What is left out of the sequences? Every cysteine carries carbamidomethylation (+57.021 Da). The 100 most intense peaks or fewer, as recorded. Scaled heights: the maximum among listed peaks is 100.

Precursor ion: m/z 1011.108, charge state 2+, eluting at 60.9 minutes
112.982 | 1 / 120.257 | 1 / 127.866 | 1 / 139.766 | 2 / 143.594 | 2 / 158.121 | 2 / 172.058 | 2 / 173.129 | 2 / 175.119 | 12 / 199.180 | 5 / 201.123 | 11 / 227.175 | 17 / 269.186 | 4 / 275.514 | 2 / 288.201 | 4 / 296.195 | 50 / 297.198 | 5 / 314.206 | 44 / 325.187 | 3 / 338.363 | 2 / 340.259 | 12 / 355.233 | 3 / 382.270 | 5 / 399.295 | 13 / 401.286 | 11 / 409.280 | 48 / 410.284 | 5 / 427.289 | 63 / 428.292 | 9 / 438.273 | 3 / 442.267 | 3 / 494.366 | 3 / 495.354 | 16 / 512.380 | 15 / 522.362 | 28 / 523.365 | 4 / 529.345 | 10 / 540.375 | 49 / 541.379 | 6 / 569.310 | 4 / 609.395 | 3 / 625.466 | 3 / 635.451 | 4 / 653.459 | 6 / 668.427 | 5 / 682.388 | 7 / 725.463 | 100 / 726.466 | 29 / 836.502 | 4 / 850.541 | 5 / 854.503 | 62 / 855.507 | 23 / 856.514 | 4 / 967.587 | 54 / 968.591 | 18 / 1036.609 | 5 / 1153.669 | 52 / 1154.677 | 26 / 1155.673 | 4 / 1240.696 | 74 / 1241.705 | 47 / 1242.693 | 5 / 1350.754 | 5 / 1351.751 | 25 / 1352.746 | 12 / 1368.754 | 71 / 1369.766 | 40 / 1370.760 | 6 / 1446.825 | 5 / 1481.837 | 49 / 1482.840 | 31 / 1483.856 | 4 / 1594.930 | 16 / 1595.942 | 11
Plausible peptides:
* ISLLLIQSWLEPVQLLR (high)
PTMs: none; Molecular formula: C96H161N23O24; Share of listed intensity explained: 94%; Bond coverage: 14 of 16; Measured neutral mass: 2020.201 Da; Residues whose order the peaks leave open: I1-S2, P12-V13
Peaks accounted for: a2 at 173.13, y1 at 175.12, int LL-CO at 199.18, b2 at 201.12, int LL at 227.18, y2 at 288.20, b3-H2O at 296.20, b3-H2O 13C at 297.20, b3 at 314.21, int PVQ at 325.19, int LLL at 340.26, int LIQ at 355.23, a4 at 399.30, y3 at 401.29, b4-H2O at 409.28, b4-H2O 13C at 410.28, b4 at 427.29, b4 13C at 428.29, int PVQL at 438.27, int LIQS at 442.27, a5 at 512.38, b5-H2O at 522.36, b5-H2O 13C at 523.37, y4 at 529.35, b5 at 540.38, b5 13C at 541.38, a6 at 625.47, b6-H2O at 635.45, b6 at 653.46, y6 at 725.46, y6 13C at 726.47, y7-H2O at 836.50, b8-H2O at 850.54, y7 at 854.50, y7 13C at 855.51, y7 13C2 at 856.51, y8 at 967.59, y8 13C at 968.59, b9-H2O at 1036.61, y9 at 1153.67, y9 13C at 1154.68, y9 13C2 at 1155.67, y10 at 1240.70, y10 13C at 1241.71, y11-H2O at 1350.75, y11-NH3 at 1351.75, y11-NH3 13C at 1352.75, y11 at 1368.75, y11 13C at 1369.77, y11 13C2 at 1370.76, y12 at 1481.84, y12 13C at 1482.84, y12 13C2 at 1483.86, y13 at 1594.93, y13 13C at 1595.94

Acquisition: Organism of origin: Homo sapiens. For digestion, trypsin was used. For these spectra the fragmentation method was HCD.